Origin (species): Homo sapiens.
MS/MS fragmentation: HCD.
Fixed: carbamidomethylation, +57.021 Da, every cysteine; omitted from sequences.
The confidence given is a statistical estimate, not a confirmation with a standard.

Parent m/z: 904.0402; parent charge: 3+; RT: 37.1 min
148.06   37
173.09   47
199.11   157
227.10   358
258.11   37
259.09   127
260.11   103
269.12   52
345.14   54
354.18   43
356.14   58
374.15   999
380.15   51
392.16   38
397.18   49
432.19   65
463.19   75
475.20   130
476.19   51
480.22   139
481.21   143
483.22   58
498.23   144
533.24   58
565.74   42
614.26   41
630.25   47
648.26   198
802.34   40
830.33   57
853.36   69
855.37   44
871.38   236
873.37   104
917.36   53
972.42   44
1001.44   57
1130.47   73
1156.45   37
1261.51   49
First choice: TAMQTDPGAQEMSESSSTPGNGATPEE - very high, 99%
PTMs: none
Calculated monoisotopic mass: 2709.1018 Da
Bonds covered: 14 of 26
Taxon: Homo sapiens
Precursor neutral mass: 2709.099 Da
Order not fixed by the main ion series: T1-A2, M3-Q4, P7-G8, S13-S17, P19-A23, P25-E26
Matched peaks: 148.06 -> y1; 173.09 -> b2; 199.11 -> int. TP; 227.10 -> int. PE; 258.11 -> int. QE; 259.09 -> y2-H2O; 260.11 -> int. MQ; 269.12 -> int. PGN; 345.14 -> int. QTD; 354.18 -> int. PGAQ; 356.14 -> y3-H2O; 374.15 -> y3; 397.18 -> int. PGNGA; 432.19 -> b4; 475.20 -> y4; 483.22 -> int. PGAQE; 498.23 -> int. PGNGAT; 533.24 -> b5; 614.26 -> int. PGAQEM; 630.25 -> b6-H2O; 648.26 -> b6; 802.34 -> b8; 853.36 -> y9-H2O; 855.37 -> b9-H2O; 871.38 -> y9; 873.37 -> b9; 972.42 -> y10; 1001.44 -> b10; 1130.47 -> b11; 1261.51 -> b12